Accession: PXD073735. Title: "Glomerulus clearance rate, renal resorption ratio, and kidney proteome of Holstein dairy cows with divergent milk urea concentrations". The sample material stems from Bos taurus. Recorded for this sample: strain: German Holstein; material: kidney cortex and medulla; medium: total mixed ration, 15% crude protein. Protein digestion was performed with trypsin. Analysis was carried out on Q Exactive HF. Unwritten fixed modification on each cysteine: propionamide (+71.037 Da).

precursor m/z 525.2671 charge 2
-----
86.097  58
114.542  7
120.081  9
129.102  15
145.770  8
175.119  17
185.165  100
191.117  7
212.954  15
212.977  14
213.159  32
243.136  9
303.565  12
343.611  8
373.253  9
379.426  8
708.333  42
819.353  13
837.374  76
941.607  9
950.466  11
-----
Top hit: VLEEFEQR
Probability: 99%
Mods: none | Calculated mass: 1048.5189 Da | Mass error: +0.7 ppm | Intensity explained: 76% | Backbone bonds with an ion: 4 of 7 | Source protein: Protein Jade-1 (JADE1, Q5E9T7) | Protein's organism: Bos taurus | Measured neutral mass: 1048.520 Da
Matched peaks:
Imm-L/I: 86.097
Imm-F: 120.081
y1: 175.119
a2: 185.165
b2: 213.159
int. LE: 243.136
y5: 708.333
y6-H2O: 819.353
y6: 837.374
y7: 950.466